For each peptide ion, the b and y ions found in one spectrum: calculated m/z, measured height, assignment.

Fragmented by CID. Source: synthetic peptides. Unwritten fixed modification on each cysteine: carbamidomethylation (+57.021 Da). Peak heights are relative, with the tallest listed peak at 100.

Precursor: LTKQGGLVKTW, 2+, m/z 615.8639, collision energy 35
[205.097,23] (y1); [215.139,6] (b2);
[306.145,60] (y2); [323.700,2] (y5++);
[343.234,6] (b3); [352.211,1] (y6++);
[399.248,3] (b8++); [434.240,40] (y3);
[444.751,3] (y8++); [463.295,6] (b9++);
[471.293,30] (b4); [508.798,76] (y9++);
[513.819,100] (b10++); [528.314,7] (b5);
[533.308,18] (y4); [559.322,28] (y10++);
[585.336,13] (b6); [646.392,3] (y5);
[698.420,15] (b7); [703.414,11] (y6);
[760.435,35] (y7); [797.488,43] (b8);
[888.494,23] (y8); [925.583,75] (b9);
[1016.589,15] (y9); [1026.631,20] (b10)

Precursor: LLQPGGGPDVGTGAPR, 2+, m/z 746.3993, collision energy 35
[227.175,3] (b2); [272.172,4] (y2);
[343.209,1] (y3); [355.234,13] (b3);
[400.230,3] (y4); [501.278,3] (y5);
[509.308,2] (b5); [520.760,2] (y12++);
[558.299,15] (y6); [566.330,3] (b6);
[569.286,75] (y13++); [623.351,4] (b7);
[633.315,28] (y14++); [657.368,7] (y7);
[689.857,2] (y15++); [772.395,1] (y8);
[835.431,3] (b9); [869.448,9] (y9);
[926.469,6] (y10); [934.499,6] (b10);
[983.490,5] (y11); [991.521,1] (b11);
[1040.512,4] (y12); [1092.568,1] (b12);
[1137.565,100] (y13); [1220.627,3] (b14);
[1265.623,1] (y14)

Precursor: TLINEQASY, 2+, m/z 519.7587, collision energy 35
[182.081,100] (y1); [215.139,12] (b2);
[269.113,35] (y2); [328.223,13] (b3);
[340.150,21] (y3); [442.266,11] (b4);
[468.209,46] (y4); [571.309,39] (b5);
[597.251,7] (y5); [699.367,29] (b6);
[711.294,26] (y6); [770.404,44] (b7);
[824.378,7] (y7); [857.436,78] (b8)

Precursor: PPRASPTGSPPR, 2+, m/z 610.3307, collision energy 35
[351.214,14] (b3); [369.224,16] (y3);
[422.251,4] (b4); [456.257,7] (y4);
[474.749,5] (b10++); [509.283,7] (b5);
[513.278,100] (y5); [523.275,4] (b11++);
[561.804,36] (y11++); [707.383,2] (b7);
[711.378,16] (y7); [764.405,9] (b8);
[798.410,18] (y8); [851.437,32] (b9);
[869.448,55] (y9); [948.490,2] (b10);
[1025.549,2] (y10); [1045.542,7] (b11)

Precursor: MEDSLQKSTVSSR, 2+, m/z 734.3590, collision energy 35
[261.090,8] (b2); [262.151,3] (y2);
[349.183,17] (y3); [376.117,6] (b3);
[382.717,2] (y7++); [446.746,5] (y8++);
[448.251,11] (y4); [460.213,3] (b8++);
[463.149,10] (b4); [503.288,22] (y9++);
[510.737,5] (b9++); [546.804,87] (y10++);
[549.299,27] (y5); [560.271,8] (b10++);
[576.233,11] (b5); [603.787,6] (b11++);
[604.318,84] (y11++); [636.331,100] (y6);
[647.303,5] (b12++); [668.839,30] (y12++);
[704.292,41] (b6); [764.426,79] (y7);
[832.387,6] (b7); [892.485,62] (y8);
[919.419,11] (b8); [1005.569,14] (y9);
[1020.467,6] (b9); [1092.601,6] (y10);
[1119.535,8] (b10); [1206.567,3] (b11);
[1207.628,16] (y11); [1293.599,11] (b12)

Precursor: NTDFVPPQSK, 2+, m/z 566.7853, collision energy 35
[216.098,9] (b2); [331.125,4] (b3);
[362.203,1] (y3); [459.256,2] (y4);
[478.193,15] (b4); [509.764,3] (y9++);
[556.309,100] (y5); [577.262,45] (b5);
[655.377,15] (y6); [674.314,1] (b6);
[802.446,12] (y7); [899.426,3] (b8);
[917.473,19] (y8)

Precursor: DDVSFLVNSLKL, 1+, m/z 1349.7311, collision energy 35
[417.162,2] (b4); [460.313,3] (y4);
[564.230,8] (b5); [574.356,31] (y5);
[673.424,22] (y6); [677.314,37] (b6);
[776.383,32] (b7); [786.508,18] (y7);
[890.425,8] (b8); [933.577,13] (y8);
[977.457,30] (b9); [1020.609,20] (y9);
[1090.542,16] (b10); [1119.677,100] (y10);
[1218.636,8] (b11); [1234.704,55] (y11)

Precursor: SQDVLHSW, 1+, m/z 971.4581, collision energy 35
[292.129,2] (y2); [331.125,4] (b3);
[429.188,34] (y3); [430.193,6] (b4);
[542.272,15] (y4); [543.277,9] (b5);
[641.341,13] (y5); [680.336,80] (b6);
[756.367,12] (y6); [767.368,100] (b7)

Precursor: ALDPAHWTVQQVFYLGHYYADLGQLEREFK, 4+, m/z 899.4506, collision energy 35
[294.181,3] (y2); [468.245,2] (b5);
[475.259,3] (y7++); [496.253,1] (b9++);
[503.769,4] (y8++); [560.283,27] (b10++);
[579.325,4] (y4); [605.304,6] (b6);
[609.300,5] (y15+++); [617.825,3] (y10++);
[624.312,14] (b11++); [646.995,4] (y16+++);
[653.344,2] (y11++); [655.332,3] (b17+++);
[673.846,16] (b12++); [701.350,7] (y17+++);
[708.367,5] (y5); [709.686,3] (b18+++);
[734.875,6] (y12++); [747.380,6] (b13++);
[750.372,19] (y18+++); [764.041,3] (b19+++);
[783.395,13] (y19+++); [787.720,2] (b20+++);
[791.383,6] (b7); [816.407,9] (y13++);
[821.452,9] (y6); [826.062,13] (b21+++);
[828.912,8] (b14++); [863.757,21] (b22+++);
[868.768,5] (y21+++); [882.764,7] (b23+++);
[884.936,13] (y14++); [885.454,18] (b15++);
[913.447,41] (y15++); [935.473,7] (y23+++);
[949.510,5] (y7); [963.145,2] (b25+++);
[969.989,34] (y16++); [982.494,3] (b17++);
[991.500,13] (b9); [997.499,16] (y24+++);
[1006.532,7] (y8); [1043.186,12] (y25+++);
[1051.521,52] (y17++); [1058.193,1] (b27+++);
[1064.026,5] (b18++); [1066.865,6] (y26+++);
[1099.216,28] (y27+++); [1101.207,49] (b28+++);
[1119.616,16] (y9); [1125.055,100] (y18++);
[1137.558,24] (y28+++); [1145.558,3] (b19++);
[1150.230,9] (b29+++); [1174.589,29] (y19++);
[1175.253,19] (y29+++); [1181.076,3] (b20++);
[1234.643,2] (y10); [1238.590,38] (b21++);
[1247.617,6] (b11); [1295.132,4] (b22++);
[1302.648,4] (y21++); [1323.642,1] (b23++);
[1346.685,5] (b12); [1352.182,1] (y22++);
[1387.672,2] (b24++); [1402.706,1] (y23++);
[1468.743,2] (y12); [1493.754,2] (b13);
[1631.806,1] (y13)

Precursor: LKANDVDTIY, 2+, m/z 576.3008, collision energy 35
[182.081,21] (y1); [242.186,5] (b2);
[295.165,7] (y2); [396.213,2] (y3);
[427.266,3] (b4); [429.222,4] (b8++);
[485.764,24] (b9++); [511.240,11] (y4);
[519.759,3] (y9++); [542.293,6] (b5);
[610.308,2] (y5); [641.362,19] (b6);
[725.335,2] (y6); [756.389,8] (b7);
[839.378,8] (y7); [857.436,25] (b8);
[910.415,5] (y8); [970.520,100] (b9)

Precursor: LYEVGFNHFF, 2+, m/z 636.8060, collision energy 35
[277.155,31] (b2); [313.155,3] (y2);
[356.166,1] (y5++); [384.677,3] (y6++);
[406.197,33] (b3); [450.214,5] (y3);
[480.732,2] (b8++); [498.732,6] (y8++);
[505.266,25] (b4); [554.267,19] (b9++);
[562.287,13] (b5); [564.257,18] (y4);
[580.264,21] (y9++); [709.356,9] (b6);
[711.325,20] (y5); [768.346,100] (y6);
[823.398,2] (b7); [867.415,60] (y7);
[960.457,6] (b8); [996.457,76] (y8);
[1107.526,4] (b9); [1159.521,3] (y9)

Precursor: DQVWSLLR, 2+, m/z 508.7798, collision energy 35
[175.119,6] (y1); [244.093,61] (b2);
[244.663,5] (y4++); [288.203,11] (y2);
[343.161,41] (b3); [387.237,1] (y6++);
[401.287,7] (y3); [451.266,3] (y7++);
[488.319,30] (y4); [529.241,14] (b4);
[616.273,4] (b5); [674.398,100] (y5);
[729.357,4] (b6); [773.467,65] (y6);
[842.441,6] (b7)

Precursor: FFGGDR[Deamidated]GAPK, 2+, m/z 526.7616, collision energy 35
[244.166,16] (y2); [295.144,25] (b2);
[315.203,2] (y3); [352.166,5] (b3);
[372.224,12] (y4); [379.693,5] (y8++);
[409.187,1] (b4); [453.709,11] (b9++);
[644.336,3] (y6); [701.358,9] (y7);
[738.321,1] (b7); [758.379,100] (y8);
[809.358,8] (b8); [905.448,4] (y9);
[906.410,2] (b9)

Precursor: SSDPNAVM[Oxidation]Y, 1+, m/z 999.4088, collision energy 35
[329.117,3] (y2); [428.185,4] (y3);
[499.222,3] (y4); [501.194,1] (b5);
[572.231,13] (b6); [671.299,100] (b7);
[710.318,59] (y6); [818.335,51] (b8);
[825.345,17] (y7)